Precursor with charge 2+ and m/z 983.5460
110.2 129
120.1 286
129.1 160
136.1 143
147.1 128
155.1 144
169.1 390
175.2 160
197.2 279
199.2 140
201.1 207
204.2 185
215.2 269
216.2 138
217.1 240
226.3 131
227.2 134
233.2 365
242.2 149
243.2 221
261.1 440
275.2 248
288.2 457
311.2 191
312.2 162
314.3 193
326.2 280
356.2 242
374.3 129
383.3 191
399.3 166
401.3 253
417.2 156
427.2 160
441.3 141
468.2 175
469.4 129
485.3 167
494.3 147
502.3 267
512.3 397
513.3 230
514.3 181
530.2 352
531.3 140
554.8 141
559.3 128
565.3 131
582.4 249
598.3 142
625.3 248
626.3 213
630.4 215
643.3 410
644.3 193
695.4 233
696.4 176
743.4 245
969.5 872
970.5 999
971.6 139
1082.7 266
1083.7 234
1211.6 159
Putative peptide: EISEALLQLPELQNIAGK (confidence 99%)
PTMs: none; Monoisotopic mass: 1965.0783 Da; Mass error: -0.4 ppm; Matched intensity: 34%; Backbone bonds with an ion: 11 of 17; Neutral mass: 1965.077 Da
Fragment annotation: y1 +K (147.1) | y2 +G (204.2) | y3 +A (275.2) | y5 +NI (502.3) | y6 +Q (630.4) | y7 +L (743.4) | y9 +PE (969.5) | y10 +L (1082.7) | b2 +EI (243.2) | b5 +SEA (530.2) | b6 +L (643.3) | y1-H2O (129.1) | b4-H2O (441.3) | b5-H2O (512.3) | b6-H2O (625.3) | a2 (215.2) | y5-NH3 or y9++ (485.3) | b5 isotope (531.3) | b6 isotope (644.3)

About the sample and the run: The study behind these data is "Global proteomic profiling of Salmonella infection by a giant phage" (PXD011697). Sample organism: Salmonella phage SPN3US. Sample details: material: cells; medium: M9CA medium with glucose. Digest: trypsin. MS/MS acquired on Orbitrap Fusion Lumos. Fragment masses are of low resolution, good to about 0.5 m/z.